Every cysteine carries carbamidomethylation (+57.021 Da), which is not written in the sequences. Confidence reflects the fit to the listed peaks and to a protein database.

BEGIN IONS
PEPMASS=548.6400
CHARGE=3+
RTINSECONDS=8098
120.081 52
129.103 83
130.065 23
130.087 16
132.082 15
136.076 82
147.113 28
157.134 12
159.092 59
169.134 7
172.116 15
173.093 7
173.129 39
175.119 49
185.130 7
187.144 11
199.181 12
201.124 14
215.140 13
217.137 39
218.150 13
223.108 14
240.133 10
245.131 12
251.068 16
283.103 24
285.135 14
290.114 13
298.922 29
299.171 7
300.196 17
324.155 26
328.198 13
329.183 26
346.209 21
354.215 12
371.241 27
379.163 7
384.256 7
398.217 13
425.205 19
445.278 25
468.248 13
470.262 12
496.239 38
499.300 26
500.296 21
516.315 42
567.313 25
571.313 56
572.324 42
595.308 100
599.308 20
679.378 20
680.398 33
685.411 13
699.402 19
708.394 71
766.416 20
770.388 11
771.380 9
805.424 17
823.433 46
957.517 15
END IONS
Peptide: PPETAVLLGSYAVQAK (secure, 99%)
Mods: none
Chemical formula: C75H122N18O23
Protein match: Ezrin (EZR, P15311)
Protein positions: 118-133
Measured neutral mass: 1642.898 Da
Order taken from the database: P1-E3
Fragment ions: 147.113 (y1), 218.150 (y2), 346.209 (y3), 445.278 (y4), 516.315 (y5), 679.378 (y6), 766.416 (y7), 823.433 (y8), 324.155 (b3), 425.205 (b4), 496.239 (b5), 595.308 (b6), 708.394 (b7), 129.103 (y1-18), 130.087 (y1-17), 201.124 (y2-17), 328.198 (y3-18), 329.183 (y3-17), 805.424 (y8-18), 468.248 (a5), 567.313 (a6), 680.398 (a7), 299.171 (internal AVQ), 379.163 (internal GSYA), 136.076 (imm(Y))

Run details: Taxon: Homo sapiens. Experimental condition: material: colon mucosa biopsy (sigmoid); clinical group: ulcerative colitis (non-inflamed tissue); method: nanoLC C18, Q Exactive Plus, positive DDA, label-free. Fragmentation was carried out by HCD.